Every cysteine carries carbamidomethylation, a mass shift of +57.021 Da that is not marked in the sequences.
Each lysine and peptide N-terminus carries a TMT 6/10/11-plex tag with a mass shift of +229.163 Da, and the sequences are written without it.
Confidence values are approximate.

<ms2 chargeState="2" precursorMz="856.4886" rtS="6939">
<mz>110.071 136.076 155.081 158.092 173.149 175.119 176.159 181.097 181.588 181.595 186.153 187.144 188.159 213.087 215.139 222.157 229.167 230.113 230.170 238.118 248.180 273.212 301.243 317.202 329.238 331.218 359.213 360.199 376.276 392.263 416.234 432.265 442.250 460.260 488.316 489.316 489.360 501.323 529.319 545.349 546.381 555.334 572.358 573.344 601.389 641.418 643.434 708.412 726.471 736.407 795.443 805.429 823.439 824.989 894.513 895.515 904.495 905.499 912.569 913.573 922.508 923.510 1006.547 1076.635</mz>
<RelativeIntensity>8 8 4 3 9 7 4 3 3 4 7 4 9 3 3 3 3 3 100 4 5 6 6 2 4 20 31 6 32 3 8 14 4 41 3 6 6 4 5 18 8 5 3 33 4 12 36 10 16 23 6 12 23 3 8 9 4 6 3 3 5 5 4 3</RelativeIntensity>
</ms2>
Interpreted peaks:
- 376.28: y1 +K
- 489.36: y2 +L
- 546.38: y3 +G
- 643.43: y4 +P
- 359.21: b1 +E
- 460.26: b2 +T
- 573.34: b3 +L
- 736.41: b4 +Y
- 823.44: b5 +S
- 922.51: b6 +V
- 726.47: y5-CH4SO
- 912.57: y7-CH4SO
- 442.25: b2-H2O
- 555.33: b3-H2O
- 805.43: b5-H2O
- 904.50: b6-H2O
- 331.22: a1
- 432.27: a2
- 545.35: a3
- 708.41: a4
- 795.44: a5
- 894.51: a6
- 155.08: int. PG
- 187.14: int. TL-CO
- 215.14: int. TL
- 136.08: imm(Y)
- 230.17: tag ion
- 895.52: a6 isotope
- 913.57: y7-CH4SO isotope
- 923.51: b6 isotope
First choice: ETLYSVM[+15.9949]PGLK
Est. probability: 99%
Formula: C72[13C]8H132N14[15N]2O22S
Precursor error: -0.3 ppm
Share of listed intensity explained: 75%
Bonds covered: 10 of 10

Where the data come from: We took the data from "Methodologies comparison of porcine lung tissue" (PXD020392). Organism(s): Sus scrofa domesticus. Sample conditions: material: lung tissue; tmt mix: control and hydrogen sulfide inhalation lung samples; fraction: fraction 4. The enzyme used for digestion was trypsin. Fragmentation: HCD; instrument: Orbitrap Fusion Lumos.